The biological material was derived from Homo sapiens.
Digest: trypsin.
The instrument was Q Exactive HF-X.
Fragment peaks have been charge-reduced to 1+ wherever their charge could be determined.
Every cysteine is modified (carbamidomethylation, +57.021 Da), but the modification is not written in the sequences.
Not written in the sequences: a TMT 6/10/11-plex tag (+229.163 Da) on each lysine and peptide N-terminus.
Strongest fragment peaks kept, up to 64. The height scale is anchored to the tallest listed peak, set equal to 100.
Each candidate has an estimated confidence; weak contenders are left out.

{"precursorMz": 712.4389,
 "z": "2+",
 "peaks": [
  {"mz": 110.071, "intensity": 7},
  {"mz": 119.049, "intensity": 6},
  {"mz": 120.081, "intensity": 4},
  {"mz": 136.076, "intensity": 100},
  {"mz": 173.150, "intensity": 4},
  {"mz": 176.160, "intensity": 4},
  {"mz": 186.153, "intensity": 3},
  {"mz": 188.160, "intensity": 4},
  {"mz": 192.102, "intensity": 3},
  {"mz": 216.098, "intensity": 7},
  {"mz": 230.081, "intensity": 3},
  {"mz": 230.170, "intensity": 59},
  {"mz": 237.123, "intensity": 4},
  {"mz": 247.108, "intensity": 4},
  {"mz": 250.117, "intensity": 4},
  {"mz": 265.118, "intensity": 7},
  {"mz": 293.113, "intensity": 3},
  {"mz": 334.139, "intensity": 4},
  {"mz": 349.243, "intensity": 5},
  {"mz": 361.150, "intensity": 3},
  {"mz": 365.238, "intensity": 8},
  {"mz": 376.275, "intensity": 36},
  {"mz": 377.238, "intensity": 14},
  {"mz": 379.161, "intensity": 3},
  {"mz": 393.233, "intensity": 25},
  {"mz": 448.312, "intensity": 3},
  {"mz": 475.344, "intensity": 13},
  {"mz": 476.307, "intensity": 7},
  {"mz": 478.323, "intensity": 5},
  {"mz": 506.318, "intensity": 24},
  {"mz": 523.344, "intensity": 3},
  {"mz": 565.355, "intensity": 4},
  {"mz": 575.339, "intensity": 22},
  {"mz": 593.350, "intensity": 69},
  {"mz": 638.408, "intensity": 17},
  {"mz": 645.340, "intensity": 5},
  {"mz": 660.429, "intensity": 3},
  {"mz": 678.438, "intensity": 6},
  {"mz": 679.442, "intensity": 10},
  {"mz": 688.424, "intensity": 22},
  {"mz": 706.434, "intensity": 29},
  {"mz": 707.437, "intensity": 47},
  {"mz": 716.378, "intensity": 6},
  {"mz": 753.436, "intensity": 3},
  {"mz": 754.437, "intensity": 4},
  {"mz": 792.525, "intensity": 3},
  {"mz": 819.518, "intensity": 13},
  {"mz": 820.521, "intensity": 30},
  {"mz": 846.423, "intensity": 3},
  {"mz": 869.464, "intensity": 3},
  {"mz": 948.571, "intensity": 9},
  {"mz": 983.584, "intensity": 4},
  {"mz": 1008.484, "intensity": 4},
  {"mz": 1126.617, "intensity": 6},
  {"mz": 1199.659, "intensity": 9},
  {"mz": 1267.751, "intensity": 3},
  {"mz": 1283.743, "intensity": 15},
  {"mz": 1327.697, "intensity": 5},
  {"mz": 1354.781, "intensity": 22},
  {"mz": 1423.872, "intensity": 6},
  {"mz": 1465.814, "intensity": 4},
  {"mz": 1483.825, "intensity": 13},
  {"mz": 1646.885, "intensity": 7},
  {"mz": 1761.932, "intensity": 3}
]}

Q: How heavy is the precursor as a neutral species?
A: Mass (neutral) 1422.863 Da, computed as (m/z − 1.00728) × 2.

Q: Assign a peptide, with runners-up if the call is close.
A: FVPQSLFK
Estimated probability: 0.90

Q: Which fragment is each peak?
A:
y1: 376.275
y2: 523.344
y6: 948.571
b1: 377.238
b2: 476.307
y2-NH3: 506.318
y4-NH3: 706.434
a1: 349.243
a2: 448.312
p: 1423.872
immonium F: 120.081
intact tag: 230.170

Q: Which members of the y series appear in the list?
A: y1, y2 and y6.

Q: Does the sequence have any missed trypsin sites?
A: The peptide contains none.

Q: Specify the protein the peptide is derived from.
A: Gastric triacylglycerol lipase (LIPF, P07098), residues 216 to 223.